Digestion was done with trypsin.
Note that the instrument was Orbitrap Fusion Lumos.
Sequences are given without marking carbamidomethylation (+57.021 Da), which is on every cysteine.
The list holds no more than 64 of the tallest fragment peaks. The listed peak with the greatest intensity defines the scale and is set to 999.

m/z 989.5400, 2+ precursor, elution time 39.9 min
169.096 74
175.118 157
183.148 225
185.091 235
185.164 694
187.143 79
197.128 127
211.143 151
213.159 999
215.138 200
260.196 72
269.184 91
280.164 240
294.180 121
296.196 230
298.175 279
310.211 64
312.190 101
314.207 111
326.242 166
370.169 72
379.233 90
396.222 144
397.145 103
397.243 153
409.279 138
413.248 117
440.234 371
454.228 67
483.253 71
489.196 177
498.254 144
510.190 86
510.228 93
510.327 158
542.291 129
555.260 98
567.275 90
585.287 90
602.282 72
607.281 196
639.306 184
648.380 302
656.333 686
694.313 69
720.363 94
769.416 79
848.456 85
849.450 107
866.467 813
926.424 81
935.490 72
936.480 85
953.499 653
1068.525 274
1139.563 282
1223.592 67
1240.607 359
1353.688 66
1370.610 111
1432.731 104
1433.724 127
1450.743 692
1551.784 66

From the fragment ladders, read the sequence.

The precursor ion at m/z 989.5400 carries charge 2+, so its neutral mass is 1977.065 Da.

y ladder (C-terminus first), start = water + proton (19.018):
y2 260.196: +241.178 = maybe K + L/I; order not shown
y3 413.248: +153.052 = H(+15.99)
y4 542.291: +129.043 = E
y5 656.333: +114.042 = N
y6 769.416: +113.083 = L/I
y7 866.467: +97.051 = P
y8 953.499: +87.032 = S
y9 1068.525: +115.026 = D
y10 1139.563: +71.038 = A
y11 1240.607: +101.044 = T
y12 1353.688: +113.081 = L/I
y13 1450.743: +97.055 = P
y14 1551.784: +101.041 = T
Subtract the last y ion from the whole peptide (MH+): 426.29 = a gap (residues unknown)

b series, read from the N-terminus, beginning at a proton (1.007):
b2 213.159: +212.152 = maybe L/I + V; order not shown
b3 326.242: +113.083 = L/I

Between the cleavages of b 326.242 and y 1551.784, by the precursor mass: 101.05 = T

Combined: {212.152}LTTPLTADSPLNEH[Oxidation]{241.178}. These steps give only the mass of each gap. L stands for leucine or isoleucine, which have the same mass.

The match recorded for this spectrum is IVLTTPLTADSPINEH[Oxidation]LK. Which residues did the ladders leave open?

IV accounts for the 212.152 gap (calc. 212.152).
LK accounts for the 241.178 gap (calc. 241.179).
Calculated mass 1977.078 Da; observed 1977.065 Da.

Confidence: 90%
Peak annotations: 213.159 b2; 866.467 y7; 185.164 a2; 1450.743 y13; 656.333 y5; 953.499 y8; 1240.607 y11; 1139.563 y10; 298.175 internal-SPI; 1068.525 y9; 280.164 internal-SPI-H2O; 185.091 internal-SP; 296.196 internal-VLT-H2O; 183.148 internal-PL-CO; 215.138 internal-LT; 607.281 internal-PINEH[Oxidation]; 639.306 y5-NH3; 326.242 b3; 510.327 b5-H2O; 211.143 internal-PL; 498.254 internal-PLTAD; 396.222 y3-NH3; 409.279 b4-H2O; 542.291 y4; 197.128 internal-LT-H2O; 1433.724 y13-NH3; 294.180 internal-TPL-H2O; 413.248 y3; 314.207 internal-VLT; 849.450 y7-NH3; 1432.731 y13-H2O; 397.145 internal-NEH[Oxidation]; 312.190 internal-TPL; 720.363 internal-PINEH[Oxidation]L; 510.228 internal-INEH[Oxidation]; 585.287 internal-PLTADS; 936.480 y8-NH3; 848.456 y7-H2O; 187.143 internal-LT-CO; 769.416 y6; 260.196 y2; 935.490 y8-H2O; 454.228 internal-PINE; 1223.592 y11-NH3; 1551.784 y14; 1353.688 y12